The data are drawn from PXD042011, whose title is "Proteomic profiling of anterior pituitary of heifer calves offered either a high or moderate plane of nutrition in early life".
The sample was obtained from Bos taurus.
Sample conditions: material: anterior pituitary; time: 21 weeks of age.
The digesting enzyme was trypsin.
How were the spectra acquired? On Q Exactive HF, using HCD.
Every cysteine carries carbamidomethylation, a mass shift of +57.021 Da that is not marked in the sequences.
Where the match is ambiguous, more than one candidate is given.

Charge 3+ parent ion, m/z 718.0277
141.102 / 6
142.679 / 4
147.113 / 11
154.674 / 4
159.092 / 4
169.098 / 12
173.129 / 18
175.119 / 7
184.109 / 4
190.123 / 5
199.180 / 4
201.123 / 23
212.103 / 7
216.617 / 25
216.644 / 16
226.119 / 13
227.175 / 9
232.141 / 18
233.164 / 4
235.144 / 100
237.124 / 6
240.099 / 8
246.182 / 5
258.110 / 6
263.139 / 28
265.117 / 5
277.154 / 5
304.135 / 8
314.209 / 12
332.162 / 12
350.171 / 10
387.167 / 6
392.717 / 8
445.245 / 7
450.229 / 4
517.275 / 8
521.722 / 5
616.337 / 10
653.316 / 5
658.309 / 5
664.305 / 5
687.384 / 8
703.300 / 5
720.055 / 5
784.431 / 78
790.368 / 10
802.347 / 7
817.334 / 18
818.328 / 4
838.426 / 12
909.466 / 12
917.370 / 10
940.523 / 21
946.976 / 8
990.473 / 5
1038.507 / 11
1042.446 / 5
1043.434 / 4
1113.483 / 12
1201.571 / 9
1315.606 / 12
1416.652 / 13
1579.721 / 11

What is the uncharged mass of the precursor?
With 1.00728 as the proton mass, (m/z − 1.00728) × 3 = 2151.061 Da.

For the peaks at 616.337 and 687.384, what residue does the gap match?
The peaks are 71.047 apart, matching alanine (A) with residue mass 71.037.

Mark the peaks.
175.119 is y1, 232.141 is y2, 517.275 is y5, 616.337 is y6, 687.384 is y7, 784.431 is y8, 392.717 is y8(2+), 940.523 is y10, 212.103 is b2, 817.334 is b7, 1042.446 is b9, 1113.483 is b10, 184.109 is a2

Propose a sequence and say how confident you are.
#1 NPPTYEDPQAVGVPAVAVDGR (99%)

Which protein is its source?
Target of myb1 like 2 membrane trafficking protein (TOM1L2, A0A3Q1N3D0), residues 392 to 412.